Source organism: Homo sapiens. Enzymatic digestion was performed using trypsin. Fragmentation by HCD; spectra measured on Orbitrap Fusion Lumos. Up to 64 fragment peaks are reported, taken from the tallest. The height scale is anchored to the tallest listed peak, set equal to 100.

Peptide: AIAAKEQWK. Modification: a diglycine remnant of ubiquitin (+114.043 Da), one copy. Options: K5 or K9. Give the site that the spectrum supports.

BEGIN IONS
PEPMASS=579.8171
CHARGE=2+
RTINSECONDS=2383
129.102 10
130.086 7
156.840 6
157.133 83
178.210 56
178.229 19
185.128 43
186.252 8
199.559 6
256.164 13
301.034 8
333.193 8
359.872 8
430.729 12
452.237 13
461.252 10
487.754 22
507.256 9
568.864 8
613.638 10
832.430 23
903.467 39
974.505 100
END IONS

Checked against y2 at 333.193 and y3 at 461.252: K5 fits, no fit for K9. The peptide is AIAAK(gg)EQWK, with the modification on K5.

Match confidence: almost certain
Ion assignments: y2 (333.193), y3 (461.252), y5 (832.430), y6 (903.467), y6^2 (452.237), y7 (974.505), y7^2 (487.754), b2 (185.128), b3 (256.164), y1-18 (129.102), y1-17 (130.086), a2 (157.133)